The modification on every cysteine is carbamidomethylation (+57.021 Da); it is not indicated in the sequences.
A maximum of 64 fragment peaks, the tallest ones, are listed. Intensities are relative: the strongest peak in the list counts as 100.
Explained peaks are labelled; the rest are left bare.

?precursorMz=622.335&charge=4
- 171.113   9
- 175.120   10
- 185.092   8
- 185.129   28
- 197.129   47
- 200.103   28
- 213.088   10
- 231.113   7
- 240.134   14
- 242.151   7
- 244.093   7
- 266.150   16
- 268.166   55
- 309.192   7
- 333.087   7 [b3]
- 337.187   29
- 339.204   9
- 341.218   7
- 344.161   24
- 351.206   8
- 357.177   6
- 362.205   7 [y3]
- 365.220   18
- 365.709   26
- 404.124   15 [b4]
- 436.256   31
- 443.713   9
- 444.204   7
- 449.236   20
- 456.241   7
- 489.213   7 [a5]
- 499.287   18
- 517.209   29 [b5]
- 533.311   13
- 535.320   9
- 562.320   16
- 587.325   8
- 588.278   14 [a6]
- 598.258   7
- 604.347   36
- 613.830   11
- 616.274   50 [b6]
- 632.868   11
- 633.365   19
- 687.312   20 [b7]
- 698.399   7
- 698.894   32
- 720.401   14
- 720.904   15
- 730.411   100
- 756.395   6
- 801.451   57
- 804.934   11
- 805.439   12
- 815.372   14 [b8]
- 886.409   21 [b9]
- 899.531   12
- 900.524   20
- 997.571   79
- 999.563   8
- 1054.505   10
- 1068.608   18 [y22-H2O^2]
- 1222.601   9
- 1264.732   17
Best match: CDGALVAQAPQPPVAPVAPAITSQK
Assignment confidence: probable
Modified residues: only the fixed ones
Calculated mass: 2485.2999 Da
Explained intensity: 17%
Bonds covered: 8 of 24
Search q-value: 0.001
From protein: OmpA family protein (C5615_20745, A0A095E0M1)
Observed mass: 2485.311 Da

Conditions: The sample originates from Burkholderia sp. H5.7(2011). Sample details: strain: SRS-46; genome: SAMN08567954; material: cells; treatment: uranyl nitrate; dose: 1000 µM uranium; time: 1 day; medium: 4 M medium with 0.04% yeast extract. The protease used was trypsin. Data were collected on Q Exactive.